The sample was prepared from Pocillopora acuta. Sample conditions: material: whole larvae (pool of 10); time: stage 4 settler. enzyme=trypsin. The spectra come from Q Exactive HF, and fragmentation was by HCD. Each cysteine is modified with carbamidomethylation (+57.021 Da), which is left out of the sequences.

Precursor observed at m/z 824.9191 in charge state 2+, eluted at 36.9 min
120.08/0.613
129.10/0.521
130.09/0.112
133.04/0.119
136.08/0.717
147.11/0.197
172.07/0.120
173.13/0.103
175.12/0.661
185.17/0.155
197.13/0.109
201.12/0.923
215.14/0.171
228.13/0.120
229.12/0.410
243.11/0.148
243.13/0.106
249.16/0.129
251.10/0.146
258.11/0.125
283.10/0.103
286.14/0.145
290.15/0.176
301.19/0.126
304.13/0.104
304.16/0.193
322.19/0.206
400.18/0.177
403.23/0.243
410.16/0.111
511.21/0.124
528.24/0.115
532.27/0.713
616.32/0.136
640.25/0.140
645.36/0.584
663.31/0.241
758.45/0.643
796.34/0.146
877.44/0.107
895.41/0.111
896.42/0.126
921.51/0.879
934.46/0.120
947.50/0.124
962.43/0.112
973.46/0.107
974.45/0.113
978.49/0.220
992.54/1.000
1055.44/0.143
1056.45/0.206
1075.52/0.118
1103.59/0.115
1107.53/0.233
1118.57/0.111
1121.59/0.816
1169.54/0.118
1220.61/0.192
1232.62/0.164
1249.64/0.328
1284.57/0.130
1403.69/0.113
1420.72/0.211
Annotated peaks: imm Y (136.08); internal-GN (172.07); y1+ (175.12); a2+ (201.12); internal-IE-CO (215.14); b2+ (229.12); internal-NQ (243.11); internal-IE (243.13); internal-QE (258.11); b3+ (286.14); y2+ (290.15); b4+ (400.18); y3+ (403.23); b5-NH3+ (511.21); b5+ (528.24); y4+ (532.27); y10-H2O++ (616.32); y5+ (645.36); y6+ (758.45); y7+ (921.51); y8+ (992.54); y9+ (1121.59); y10-NH3+ (1232.62); y10+ (1249.64); y12-NH3+ (1403.69); y12+ (1420.72)
Matches:
  DLGNQEAYLIEIDR [probable, 90%]
Modified residues: none
Molecular formula: C71H113N19O26
Precursor mass error: +8.0 ppm
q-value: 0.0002
Precursor neutral mass: 1647.824 Da